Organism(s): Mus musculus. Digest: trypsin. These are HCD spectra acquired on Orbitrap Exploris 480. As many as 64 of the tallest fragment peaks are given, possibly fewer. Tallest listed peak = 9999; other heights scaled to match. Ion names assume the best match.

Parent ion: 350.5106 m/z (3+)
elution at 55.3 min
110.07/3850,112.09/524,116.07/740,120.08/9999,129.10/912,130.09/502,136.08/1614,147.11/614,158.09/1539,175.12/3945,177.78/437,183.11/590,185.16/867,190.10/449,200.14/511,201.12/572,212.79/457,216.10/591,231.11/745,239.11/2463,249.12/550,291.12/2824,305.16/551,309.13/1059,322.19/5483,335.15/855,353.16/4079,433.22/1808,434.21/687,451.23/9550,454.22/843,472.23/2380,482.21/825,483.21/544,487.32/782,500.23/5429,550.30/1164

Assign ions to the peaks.
175.12 -> y1; 322.19 -> y2; 451.23 -> y3; 550.30 -> y4; 239.11 -> b2; 353.16 -> b3; 500.23 -> b4; 158.09 -> y1-NH3; 305.16 -> y2-NH3; 433.22 -> y3-H2O; 335.15 -> b3-H2O; 482.21 -> b4-H2O; 472.23 -> a4; 216.10 -> internal TN; 110.07 -> immonium H; 112.09 -> immonium R-NH3; 120.08 -> immonium F

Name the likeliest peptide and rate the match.
HTNFVEFR [99%]